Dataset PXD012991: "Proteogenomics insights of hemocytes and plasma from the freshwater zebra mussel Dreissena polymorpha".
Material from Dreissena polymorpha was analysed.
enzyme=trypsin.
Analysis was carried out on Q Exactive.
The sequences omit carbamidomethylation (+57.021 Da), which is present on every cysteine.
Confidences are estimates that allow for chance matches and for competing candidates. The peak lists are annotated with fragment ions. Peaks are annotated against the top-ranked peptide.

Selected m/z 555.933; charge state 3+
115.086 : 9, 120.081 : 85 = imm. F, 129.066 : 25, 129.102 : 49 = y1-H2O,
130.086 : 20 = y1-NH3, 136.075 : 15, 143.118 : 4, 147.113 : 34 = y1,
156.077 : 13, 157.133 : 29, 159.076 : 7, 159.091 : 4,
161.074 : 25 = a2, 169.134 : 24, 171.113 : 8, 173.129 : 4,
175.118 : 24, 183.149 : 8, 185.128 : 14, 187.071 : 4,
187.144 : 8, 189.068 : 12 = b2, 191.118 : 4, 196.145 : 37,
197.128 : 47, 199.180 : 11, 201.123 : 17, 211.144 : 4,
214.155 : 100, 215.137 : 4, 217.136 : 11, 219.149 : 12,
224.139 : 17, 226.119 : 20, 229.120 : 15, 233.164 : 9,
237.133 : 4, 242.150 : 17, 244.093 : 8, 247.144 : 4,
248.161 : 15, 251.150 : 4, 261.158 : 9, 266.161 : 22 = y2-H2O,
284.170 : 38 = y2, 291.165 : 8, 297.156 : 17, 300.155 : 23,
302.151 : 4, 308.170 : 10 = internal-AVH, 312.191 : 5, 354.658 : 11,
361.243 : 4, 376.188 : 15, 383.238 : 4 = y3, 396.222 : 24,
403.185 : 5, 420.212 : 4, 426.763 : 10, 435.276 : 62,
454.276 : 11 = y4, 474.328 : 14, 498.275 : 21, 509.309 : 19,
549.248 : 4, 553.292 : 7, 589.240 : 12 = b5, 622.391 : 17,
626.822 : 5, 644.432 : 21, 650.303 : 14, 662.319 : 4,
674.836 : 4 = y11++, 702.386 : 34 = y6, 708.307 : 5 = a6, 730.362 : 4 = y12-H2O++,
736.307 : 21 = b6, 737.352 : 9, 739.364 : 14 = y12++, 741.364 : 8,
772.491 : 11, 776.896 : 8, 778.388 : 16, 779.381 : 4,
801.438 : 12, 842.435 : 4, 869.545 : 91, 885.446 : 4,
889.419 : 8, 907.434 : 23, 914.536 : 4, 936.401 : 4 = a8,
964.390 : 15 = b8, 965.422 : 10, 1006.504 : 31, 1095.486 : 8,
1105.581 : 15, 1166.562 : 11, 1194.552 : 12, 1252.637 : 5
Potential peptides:
1. GMEDRFPMFTAVHK, 99%
Theoretical neutral mass: 1664.7803 Da
Bonds covered: 9 of 13
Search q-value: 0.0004
Protein: Glycerol-3-phosphate dehydrogenase [NAD(+)] (DPMN_078479, A0A9D4BQ97)
Position in protein: 315-328
Species: Dreissena polymorpha
Measured neutral mass: 1664.777 Da